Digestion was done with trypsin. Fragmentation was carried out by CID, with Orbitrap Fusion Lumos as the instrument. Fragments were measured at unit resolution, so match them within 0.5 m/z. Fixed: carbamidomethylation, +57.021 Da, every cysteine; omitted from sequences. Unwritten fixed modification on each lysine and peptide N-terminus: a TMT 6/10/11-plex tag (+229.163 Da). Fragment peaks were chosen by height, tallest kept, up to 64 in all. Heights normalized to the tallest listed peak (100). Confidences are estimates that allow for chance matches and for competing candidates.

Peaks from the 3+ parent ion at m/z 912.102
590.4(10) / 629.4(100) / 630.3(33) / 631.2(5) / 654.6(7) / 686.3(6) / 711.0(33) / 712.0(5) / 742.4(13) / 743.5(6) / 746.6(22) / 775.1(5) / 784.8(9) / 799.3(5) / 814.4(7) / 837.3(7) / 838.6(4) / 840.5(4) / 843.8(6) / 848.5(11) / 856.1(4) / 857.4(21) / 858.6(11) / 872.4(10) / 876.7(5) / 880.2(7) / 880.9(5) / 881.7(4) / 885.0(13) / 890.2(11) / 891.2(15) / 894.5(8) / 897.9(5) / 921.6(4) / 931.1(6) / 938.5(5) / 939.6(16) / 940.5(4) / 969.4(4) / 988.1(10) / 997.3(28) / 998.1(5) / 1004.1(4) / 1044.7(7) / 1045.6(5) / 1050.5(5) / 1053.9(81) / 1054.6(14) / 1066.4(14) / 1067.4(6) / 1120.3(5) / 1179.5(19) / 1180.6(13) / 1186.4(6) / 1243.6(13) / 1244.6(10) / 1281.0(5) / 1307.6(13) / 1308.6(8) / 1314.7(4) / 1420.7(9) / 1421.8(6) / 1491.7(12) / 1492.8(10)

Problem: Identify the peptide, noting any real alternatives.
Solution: SEM[Oxidation]DETQIQLAGDDVDLPEDLR [confident, 99%]

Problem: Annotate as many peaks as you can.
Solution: 590.4 -> b8^2, 629.4 -> y5, 630.3 -> y5 iso1, 711.0 -> b10^2, 742.4 -> y6, 743.5 -> y6 iso1, 746.6 -> b11^2, 775.1 -> b12^2, 837.3 -> b5, 840.5 -> y7-NH3, 857.4 -> y7, 858.6 -> y7 iso1, 880.9 -> b14-H2O^2, 890.2 -> b14^2 or y16-H2O^2, 939.6 -> b15^2, 988.1 -> b16-H2O^2, 997.3 -> b16^2, 1053.9 -> b17^2, 1066.4 -> b7, 1067.4 -> b7 iso1, 1179.5 -> b8, 1180.6 -> b8 iso1, 1243.6 -> y11, 1244.6 -> y11 iso1, 1307.6 -> b9, 1308.6 -> b9 iso1, 1314.7 -> y12, 1420.7 -> b10, 1421.8 -> b10 iso1, 1491.7 -> b11, 1492.8 -> b11 iso1